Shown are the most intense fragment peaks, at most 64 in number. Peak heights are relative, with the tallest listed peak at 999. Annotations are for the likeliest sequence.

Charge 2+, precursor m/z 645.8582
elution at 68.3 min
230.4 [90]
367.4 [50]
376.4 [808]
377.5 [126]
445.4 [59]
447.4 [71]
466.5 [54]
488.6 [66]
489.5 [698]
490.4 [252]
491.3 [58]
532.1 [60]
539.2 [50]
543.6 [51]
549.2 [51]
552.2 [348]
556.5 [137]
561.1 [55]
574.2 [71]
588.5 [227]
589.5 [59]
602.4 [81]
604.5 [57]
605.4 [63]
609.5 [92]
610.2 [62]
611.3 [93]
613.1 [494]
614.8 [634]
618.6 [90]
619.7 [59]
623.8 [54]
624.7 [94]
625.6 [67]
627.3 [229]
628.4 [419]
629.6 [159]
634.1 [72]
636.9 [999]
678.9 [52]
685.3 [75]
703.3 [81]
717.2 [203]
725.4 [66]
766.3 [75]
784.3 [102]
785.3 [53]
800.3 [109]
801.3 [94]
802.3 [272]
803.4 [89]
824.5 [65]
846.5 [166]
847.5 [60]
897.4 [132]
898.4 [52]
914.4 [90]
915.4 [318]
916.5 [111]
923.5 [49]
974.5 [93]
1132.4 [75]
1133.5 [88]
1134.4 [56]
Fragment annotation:
| m/z | ion |
|---|---|
| 376.4 | y1 +K(+229.16) |
| 489.5 | y2 +L |
| 588.5 | y3 +V |
| 846.5 | y5 +EE |
| 974.5 | y7 +GA |
| 552.2 | y8²⁺ +Q |
| 602.4 | y9²⁺ +T |
| 445.4 | b5 |
| 574.2 | b6 +E |
| 703.3 | b7 +E |
| 802.3 | b8 +V |
| 915.4 | b9 +L |
| 685.3 | b7-H2O |
| 784.3 | b8-H2O |
| 897.4 | b9-H2O |
| 636.9 | prec-H2O²⁺ |
| 377.5 | y1 isotope |
| 490.4 | y2 isotope |
| 589.5 | y3 isotope |
| 803.4 | b8 isotope |
| 847.5 | y5 isotope |
| 916.5 | b9 isotope |
Hits:
1. STQGAEEVLK(+229.16) - near certain, 99%
Theoretical neutral mass: 1289.7030 Da
Bonds covered: 8 of 9
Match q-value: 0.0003
Species: Mus musculus
Measured neutral mass: 1289.702 Da

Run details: Source organism: Mus musculus. The sample: strain: C2C12; material: myoblast cells; treatment: APEX-galectin-1 proximity labeling; extract: streptavidin enrichment of biotinylated proteins. Protease for the digest: trypsin. Instrument: Orbitrap Fusion, CID. MS2 resolution: low (0.5 m/z tolerance).